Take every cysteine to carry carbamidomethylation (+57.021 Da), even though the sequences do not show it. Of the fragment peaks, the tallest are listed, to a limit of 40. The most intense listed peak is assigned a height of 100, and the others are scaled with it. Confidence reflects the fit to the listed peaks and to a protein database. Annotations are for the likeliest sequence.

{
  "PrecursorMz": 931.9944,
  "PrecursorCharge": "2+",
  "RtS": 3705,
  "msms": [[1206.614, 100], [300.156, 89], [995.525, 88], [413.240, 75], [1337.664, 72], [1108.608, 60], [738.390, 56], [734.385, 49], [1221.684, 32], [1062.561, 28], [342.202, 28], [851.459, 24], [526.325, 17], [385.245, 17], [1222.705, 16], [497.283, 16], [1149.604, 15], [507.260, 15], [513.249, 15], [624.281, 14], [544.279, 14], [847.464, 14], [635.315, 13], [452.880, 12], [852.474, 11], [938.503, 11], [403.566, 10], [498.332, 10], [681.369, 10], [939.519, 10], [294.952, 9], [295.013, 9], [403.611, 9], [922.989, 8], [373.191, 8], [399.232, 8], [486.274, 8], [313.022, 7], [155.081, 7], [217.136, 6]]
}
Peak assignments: 497.283 y5, 681.369 y7 +PS, 738.390 y8 +G, 851.459 y9 +L, 938.503 y10 +S, 995.525 y11 +G, 1108.608 y12 +L, 1221.684 y13 +L, 155.081 b2 +GP, 513.249 b6, 624.281 b7-H2O, 922.989 prec-H2O++
Candidate: GPGGPFQ[Deamidated]LLGSLGPSPGPAR
Confidence: 0.60
Other contenders: GPGGPFQLLGSLGPSPGPAR at M+1, 0.40
Deamidation and a 13C precursor both add about 1 Da.
Protein match: tRNA-splicing endonuclease subunit Sen54 (TSEN54, Q7Z6J9) | Organism: Homo sapiens | Observed mass: 1861.974 Da
Probably mixed in: ALDLLMGSNTIVQSMAAK, charge 2, m/z 931.99; its peaks: 300.156 b3, 413.240 b4, 507.260 y5, 526.325 b5, 635.315 y6, 734.385 y7, 847.464 y8, 1062.561 y10, 1206.614 y12

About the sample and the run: Sample: Homo sapiens. The digesting enzyme was trypsin. Ions fragmented via HCD.